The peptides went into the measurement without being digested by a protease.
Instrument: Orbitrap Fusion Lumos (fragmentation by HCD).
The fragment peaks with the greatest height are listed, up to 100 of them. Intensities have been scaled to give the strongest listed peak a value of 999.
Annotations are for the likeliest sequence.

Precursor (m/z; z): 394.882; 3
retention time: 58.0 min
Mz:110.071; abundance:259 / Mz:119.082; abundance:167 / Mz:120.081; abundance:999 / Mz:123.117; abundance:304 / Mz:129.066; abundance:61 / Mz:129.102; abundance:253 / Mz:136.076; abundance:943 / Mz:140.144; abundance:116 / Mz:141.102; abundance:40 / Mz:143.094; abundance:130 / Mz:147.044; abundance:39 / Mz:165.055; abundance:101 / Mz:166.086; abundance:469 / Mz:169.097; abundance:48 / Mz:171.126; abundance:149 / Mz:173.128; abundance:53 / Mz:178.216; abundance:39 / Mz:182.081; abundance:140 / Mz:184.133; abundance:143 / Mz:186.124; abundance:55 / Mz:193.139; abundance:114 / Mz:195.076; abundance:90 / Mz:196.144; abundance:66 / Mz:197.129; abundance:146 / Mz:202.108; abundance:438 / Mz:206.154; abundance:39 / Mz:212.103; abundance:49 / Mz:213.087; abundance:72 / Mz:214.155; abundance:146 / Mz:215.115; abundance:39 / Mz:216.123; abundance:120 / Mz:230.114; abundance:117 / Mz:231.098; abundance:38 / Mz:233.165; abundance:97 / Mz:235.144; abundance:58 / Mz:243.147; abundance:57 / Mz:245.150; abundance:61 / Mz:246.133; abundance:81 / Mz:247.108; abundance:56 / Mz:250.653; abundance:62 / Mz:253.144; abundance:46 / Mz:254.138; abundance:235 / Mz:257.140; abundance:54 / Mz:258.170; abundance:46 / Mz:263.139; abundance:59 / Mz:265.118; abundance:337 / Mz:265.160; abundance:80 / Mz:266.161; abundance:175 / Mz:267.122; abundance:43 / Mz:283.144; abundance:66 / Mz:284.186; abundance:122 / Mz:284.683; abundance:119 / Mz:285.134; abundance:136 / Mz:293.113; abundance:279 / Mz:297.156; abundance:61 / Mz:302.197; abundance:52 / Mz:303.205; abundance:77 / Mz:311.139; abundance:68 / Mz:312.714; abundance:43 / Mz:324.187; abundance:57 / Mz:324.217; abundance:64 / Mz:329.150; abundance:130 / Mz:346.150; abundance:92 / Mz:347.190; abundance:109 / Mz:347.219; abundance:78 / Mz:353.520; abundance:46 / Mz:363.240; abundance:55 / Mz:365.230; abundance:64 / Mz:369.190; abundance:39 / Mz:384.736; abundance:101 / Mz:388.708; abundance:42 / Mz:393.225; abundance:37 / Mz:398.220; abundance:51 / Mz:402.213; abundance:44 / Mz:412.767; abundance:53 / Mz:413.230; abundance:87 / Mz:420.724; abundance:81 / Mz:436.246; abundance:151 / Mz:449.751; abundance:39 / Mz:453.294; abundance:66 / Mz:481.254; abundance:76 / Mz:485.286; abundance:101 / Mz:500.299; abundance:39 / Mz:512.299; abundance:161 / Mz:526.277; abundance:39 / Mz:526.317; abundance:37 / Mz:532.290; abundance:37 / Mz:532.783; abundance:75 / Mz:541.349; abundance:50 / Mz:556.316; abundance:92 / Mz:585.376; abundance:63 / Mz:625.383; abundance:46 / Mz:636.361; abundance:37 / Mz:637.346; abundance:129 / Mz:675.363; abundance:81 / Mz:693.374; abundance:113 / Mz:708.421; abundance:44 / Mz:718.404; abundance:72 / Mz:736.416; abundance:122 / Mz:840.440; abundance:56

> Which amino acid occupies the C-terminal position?
F = phenylalanine.

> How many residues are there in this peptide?
Number of residues: 9.

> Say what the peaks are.
Imm-H (110.071), Imm-F (120.081), Imm-Y (136.076), y1 (166.086), b2-H2O (212.103), b2-NH3 (213.087), b2 (230.114), y2-H2O (311.139), y2 (329.150), y5++ (347.190), int. HKV (365.230), int. IFH (398.220), int. FHK (413.230), y6++ (420.724), int. FHKV (512.299), int. QIFH (526.277), int. IFHK (526.317), y8-NH3++ (532.783), y4 (556.316), y5 (693.374), y6 (840.440)

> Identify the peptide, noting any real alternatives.
TQIFHKVYF, firm

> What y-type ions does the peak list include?
y1, y2, y4, y5 and y6.

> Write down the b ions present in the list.
b2.

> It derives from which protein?
Unconventional myosin-VIIa (MYO7A, Q13402), residues 1900 to 1908.

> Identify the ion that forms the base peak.
The annotation at m/z 120.081 is Imm-F, which stands for the immonium ion of phenylalanine.